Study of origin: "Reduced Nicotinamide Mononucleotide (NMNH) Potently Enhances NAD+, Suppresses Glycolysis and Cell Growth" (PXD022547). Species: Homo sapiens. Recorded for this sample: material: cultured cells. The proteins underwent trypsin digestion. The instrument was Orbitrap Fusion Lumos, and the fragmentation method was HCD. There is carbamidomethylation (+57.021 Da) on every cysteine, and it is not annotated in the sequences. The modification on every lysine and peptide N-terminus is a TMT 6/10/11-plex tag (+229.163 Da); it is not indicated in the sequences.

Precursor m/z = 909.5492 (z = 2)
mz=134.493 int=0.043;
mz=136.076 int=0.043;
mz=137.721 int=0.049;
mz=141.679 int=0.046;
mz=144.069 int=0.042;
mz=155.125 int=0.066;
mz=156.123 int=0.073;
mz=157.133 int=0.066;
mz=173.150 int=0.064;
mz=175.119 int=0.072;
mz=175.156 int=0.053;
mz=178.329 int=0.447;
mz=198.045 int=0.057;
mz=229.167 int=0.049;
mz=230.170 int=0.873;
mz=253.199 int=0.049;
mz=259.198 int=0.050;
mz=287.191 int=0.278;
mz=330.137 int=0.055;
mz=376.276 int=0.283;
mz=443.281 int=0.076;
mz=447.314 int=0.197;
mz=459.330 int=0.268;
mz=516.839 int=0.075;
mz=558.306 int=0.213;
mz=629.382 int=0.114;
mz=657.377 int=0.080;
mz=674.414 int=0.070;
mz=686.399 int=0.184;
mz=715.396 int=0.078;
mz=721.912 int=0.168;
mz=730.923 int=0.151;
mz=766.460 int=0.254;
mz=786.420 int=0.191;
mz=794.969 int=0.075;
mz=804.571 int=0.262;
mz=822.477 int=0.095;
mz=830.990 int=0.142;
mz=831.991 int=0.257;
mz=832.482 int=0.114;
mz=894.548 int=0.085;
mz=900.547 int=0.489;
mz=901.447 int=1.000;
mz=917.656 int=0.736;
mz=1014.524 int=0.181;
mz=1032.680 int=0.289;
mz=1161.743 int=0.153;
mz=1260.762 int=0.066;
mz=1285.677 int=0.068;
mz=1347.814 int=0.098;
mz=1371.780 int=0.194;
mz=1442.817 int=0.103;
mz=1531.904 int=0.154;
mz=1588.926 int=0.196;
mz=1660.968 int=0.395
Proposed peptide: GPSSVEDIKAK (prob. 99%)
Modified residues: only the fixed ones | Elemental formula: C72[13C]12H143N16[15N]3O24 | Calculated monoisotopic mass: 1817.0867 Da | Mass error: -1.6 ppm | Intensity explained: 67% | Protein match: Nucleophosmin (NPM1, P06748) | Taxon: Homo sapiens | Measured neutral mass: 1817.084 Da | Order not fixed by the main ion series: P2-S3
Labelled peaks: 230.170 cleaved tag; 259.198 a1; 287.191 b1; 376.276 y1; 443.281 a3; 447.314 y2; 516.839 y5^2; 558.306 b4; 629.382 a5; 657.377 b5; 674.414 y8^2; 686.399 b9^2; 721.912 b10^2; 766.460 y10^2; 786.420 b6; 804.571 y3; 900.547 prec-H2O^2; 901.447 b7; 917.656 y4; 1014.524 b8; 1032.680 y5; 1161.743 y6; 1347.814 y8; 1371.780 b9; 1442.817 b10; 1531.904 y10